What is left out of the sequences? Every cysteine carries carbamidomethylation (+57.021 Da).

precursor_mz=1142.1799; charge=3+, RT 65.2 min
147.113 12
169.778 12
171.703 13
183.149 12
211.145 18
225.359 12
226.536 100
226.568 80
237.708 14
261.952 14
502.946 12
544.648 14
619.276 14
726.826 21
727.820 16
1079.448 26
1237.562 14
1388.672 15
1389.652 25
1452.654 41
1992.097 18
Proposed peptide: TNHENPSINETSSYVDLAPLYGNNQEM(+15.99)QDK [0.60]
Peak annotations: y1 at 147.113; y9 at 1079.448; y12 at 1452.654; y12²⁺ at 726.826; b11 at 1237.562; b11²⁺ at 619.276

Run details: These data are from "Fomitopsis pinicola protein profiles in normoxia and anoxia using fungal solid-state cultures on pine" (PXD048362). Derived from Fomitopsis pinicola. Proteins run briefly into SDS-PAGE, excised as a single band, trypsin digested; peptides analysed by LC-MS/MS on an Orbitrap (Q-Exactive HF / Exploris 480). Protease used: trypsin. Mass spectrometer used: Orbitrap Exploris 480.